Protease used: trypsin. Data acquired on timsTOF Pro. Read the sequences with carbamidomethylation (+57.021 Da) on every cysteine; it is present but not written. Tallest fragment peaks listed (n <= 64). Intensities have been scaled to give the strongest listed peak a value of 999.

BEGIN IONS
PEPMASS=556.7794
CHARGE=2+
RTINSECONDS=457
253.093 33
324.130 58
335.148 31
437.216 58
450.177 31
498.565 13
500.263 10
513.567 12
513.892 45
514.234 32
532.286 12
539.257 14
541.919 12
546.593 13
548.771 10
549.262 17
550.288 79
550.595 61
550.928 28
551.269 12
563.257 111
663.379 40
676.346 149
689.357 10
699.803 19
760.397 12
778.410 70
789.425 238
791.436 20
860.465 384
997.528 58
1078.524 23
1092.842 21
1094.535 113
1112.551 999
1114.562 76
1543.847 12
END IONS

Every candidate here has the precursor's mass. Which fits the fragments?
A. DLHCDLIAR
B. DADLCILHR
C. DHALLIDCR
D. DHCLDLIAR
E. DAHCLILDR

(C)
Looking at matched b and y ions, we get 1 for A, 1 for B, 13 for C, 3 for D and 3 for E.

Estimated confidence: 99%
Ion assignments: 253.093 b(2), 324.130 b(3), 335.148 y(2), 437.216 b(4), 450.177 y(3), 532.286 b(5)-H2O, 550.288 b(5), 563.257 y(4), 663.379 b(6), 676.346 y(5), 760.397 b(7)-H2O, 778.410 b(7), 789.425 y(6), 860.465 y(7), 997.528 y(8), 1112.551 precursor